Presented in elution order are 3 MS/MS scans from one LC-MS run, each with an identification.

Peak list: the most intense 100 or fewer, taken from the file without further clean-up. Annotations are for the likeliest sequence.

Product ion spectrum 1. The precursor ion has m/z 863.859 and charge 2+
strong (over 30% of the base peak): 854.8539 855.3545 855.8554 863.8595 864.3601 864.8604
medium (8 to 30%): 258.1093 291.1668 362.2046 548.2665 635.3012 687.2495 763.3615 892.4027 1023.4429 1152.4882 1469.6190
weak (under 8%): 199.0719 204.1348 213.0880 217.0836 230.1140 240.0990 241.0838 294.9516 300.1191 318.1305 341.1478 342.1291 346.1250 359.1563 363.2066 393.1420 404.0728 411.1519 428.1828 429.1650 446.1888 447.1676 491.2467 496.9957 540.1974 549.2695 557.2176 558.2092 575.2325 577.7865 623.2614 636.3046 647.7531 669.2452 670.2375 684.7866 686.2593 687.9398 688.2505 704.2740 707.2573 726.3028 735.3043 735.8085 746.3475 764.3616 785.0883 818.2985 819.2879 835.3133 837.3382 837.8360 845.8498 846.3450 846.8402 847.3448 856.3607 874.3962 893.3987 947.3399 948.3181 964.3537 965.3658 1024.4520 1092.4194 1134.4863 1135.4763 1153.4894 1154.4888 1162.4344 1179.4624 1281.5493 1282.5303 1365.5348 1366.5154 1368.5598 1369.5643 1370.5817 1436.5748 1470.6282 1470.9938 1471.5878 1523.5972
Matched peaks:
863.8595  p++
864.3601  p++ M+1
855.3545  p-H2O++ M+1
854.8539  p-H2O++
864.8604  p++ M+2
855.8554  p-H2O++ M+2
892.4027  y9
1023.4429  y10
635.3012  y7
1152.4882  y11
763.3615  y8
1469.6190  y14
687.2495  b6-NH3
258.1093  b2
548.2665  y6
291.1668  y3
362.2046  y4
1024.4520  y10 M+1
204.1348  y2
1470.6282  y14 M+1
1153.4894  y11 M+1
1368.5598  y13
893.3987  y9 M+1
818.2985  b7-NH3
735.3043  y14++
947.3399  b8-NH3
636.3046  y7 M+1
359.1563  b3
856.3607  p-H2O++ M+3
199.0719  internal SE-H2O
1369.5643  y13 M+1
1162.4344  b10-NH3
429.1650  b4-NH3
558.2092  b5-NH3
342.1291  b3-NH3
688.2505  b6-NH3 M+1
704.2740  b6
230.1140  a2
764.3616  y8 M+1
964.3537  b8
575.2325  b5
735.8085  y14++ M+1
835.3133  b7
491.2467  y5
1154.4888  y11 M+2
346.1250  internal SEE
1092.4194  b9
726.3028  y14-H2O++
686.2593  b6-H2O
684.7866  y13++
446.1888  b4
557.2176  b5-H2O
1179.4624  b10
363.2066  y4 M+1
549.2695  y6 M+1
1134.4863  y11-H2O
1523.5972  b14
874.3962  y9-H2O
240.0990  b2-H2O
341.1478  b3-H2O
300.1191  internal ETS-H2O
217.0836  internal SE
241.0838  b2-NH3
428.1828  b4-H2O
318.1305  internal ETS
Candidate: QETSEEMEQSGEASGK (confidence 99%)
Monoisotopic mass: 1725.6999 Da
Intensity explained: 91%
Order not fixed by the main ion series: Q1-E2, G15-K16

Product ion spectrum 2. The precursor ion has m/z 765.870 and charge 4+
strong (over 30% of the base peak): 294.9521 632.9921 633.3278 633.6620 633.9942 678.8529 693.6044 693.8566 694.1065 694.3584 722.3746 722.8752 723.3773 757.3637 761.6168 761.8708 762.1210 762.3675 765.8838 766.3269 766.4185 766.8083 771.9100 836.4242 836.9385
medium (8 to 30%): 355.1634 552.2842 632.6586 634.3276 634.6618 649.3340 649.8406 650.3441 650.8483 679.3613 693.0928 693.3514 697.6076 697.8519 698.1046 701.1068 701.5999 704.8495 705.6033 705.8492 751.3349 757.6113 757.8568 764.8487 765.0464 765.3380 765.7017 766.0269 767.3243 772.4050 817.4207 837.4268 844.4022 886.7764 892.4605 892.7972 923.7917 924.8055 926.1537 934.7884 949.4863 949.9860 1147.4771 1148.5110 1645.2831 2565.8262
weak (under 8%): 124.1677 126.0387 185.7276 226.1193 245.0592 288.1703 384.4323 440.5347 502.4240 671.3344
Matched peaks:
762.1210  p-NH3++++ M+2
632.9921  y18+++
762.3675  p-NH3++++ M+3
633.3278  y18+++ M+1
761.8708  p-NH3++++ M+1
633.6620  y18+++ M+2
722.3746  y14++
722.8752  y14++ M+1
693.8566  y26++++ M+1
633.9942  y18+++ M+3
836.4242  y16++
771.9100  y15++
693.6044  y26++++
723.3773  y14++ M+2
694.1065  y26++++ M+2
694.3584  y26++++ M+3
678.8529  y13++
761.6168  p-NH3++++
751.3349  b13-NH3++
650.3441  y12++
772.4050  y15++ M+1
1147.4771  b10-NH3
355.1634  internal PQE
650.8483  y12++ M+1
552.2842  y10++
Candidate: C(cam)EPPQRPQGNPQEVSGPVPHGSAHLQEK (confidence 90%)
Monoisotopic mass: 3059.4632 Da
Intensity explained: 50%
Order not fixed by the main ion series: C1-E2, P3-N10, P11-Q12, P17-V18, P19-K28

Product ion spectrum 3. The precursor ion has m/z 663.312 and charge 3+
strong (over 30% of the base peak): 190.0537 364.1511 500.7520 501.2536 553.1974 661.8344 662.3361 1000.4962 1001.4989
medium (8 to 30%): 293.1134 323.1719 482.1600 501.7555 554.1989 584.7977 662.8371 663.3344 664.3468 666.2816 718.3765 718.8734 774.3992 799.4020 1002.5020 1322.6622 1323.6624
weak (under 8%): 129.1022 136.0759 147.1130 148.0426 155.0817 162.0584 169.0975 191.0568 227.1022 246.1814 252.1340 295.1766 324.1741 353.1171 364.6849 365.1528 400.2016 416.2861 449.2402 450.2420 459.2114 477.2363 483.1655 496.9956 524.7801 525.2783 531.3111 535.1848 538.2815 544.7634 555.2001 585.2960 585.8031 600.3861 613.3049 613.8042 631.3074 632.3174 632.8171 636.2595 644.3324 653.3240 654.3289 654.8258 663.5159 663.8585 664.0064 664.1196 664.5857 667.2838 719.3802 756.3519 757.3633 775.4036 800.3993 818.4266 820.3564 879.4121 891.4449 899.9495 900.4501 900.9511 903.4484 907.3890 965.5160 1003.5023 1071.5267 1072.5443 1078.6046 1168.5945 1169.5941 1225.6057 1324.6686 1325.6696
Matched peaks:
1000.4962  y9
500.7520  y9++
190.0537  b1
553.1974  b4
364.1511  internal YEA
501.2536  y9++ M+1
1001.4989  y9 M+1
1322.6622  y13
323.1719  internal PGPA
666.2816  b5
718.3765  y14++
1323.6624  y13 M+1
482.1600  b3
584.7977  y11++
293.1134  internal YE
554.1989  b4 M+1
1002.5020  y9 M+2
501.7555  y9++ M+2
774.3992  y7
718.8734  y14++ M+1
353.1171  b2
477.2363  internal YEAL
667.2838  b5 M+1
1324.6686  y13 M+2
365.1528  internal YEA M+1
1071.5267  y10
585.2960  y11++ M+1
899.9495  y17++
136.0759  imm Y
903.4484  y8
147.1130  y1
162.0584  a1
416.2861  y4
719.3802  y14++ M+2
191.0568  b1 M+1
900.9511  y17++ M+2
820.3564  b7
775.4036  y7 M+1
555.2001  b4 M+2
1225.6057  y12
900.4501  y17++ M+1
227.1022  internal PE
531.3111  y5
155.0817  internal PG
1168.5945  y11
535.1848  b4-H2O
613.3049  y12++
585.8031  y11++ M+2
169.0975  internal PA
129.1022  y1-H2O
324.1741  internal PGPA M+1
1169.5941  y11 M+1
1003.5023  y9 M+3
246.1814  y2
252.1340  internal PGP
613.8042  y12++ M+1
653.3240  y13-NH3++
1325.6696  y13 M+3
483.1655  b3 M+1
Candidate: (ac)-M(ox)YEALPGPAPENEDGLVK (confidence 90%)
Monoisotopic mass: 1986.9245 Da
Intensity explained: 66%
Order not fixed by the main ion series: N12-E13, G15-L16

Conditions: Material from Homo sapiens was analysed. The peptides come from proteins digested with trypsin. Fragmentation | HCD.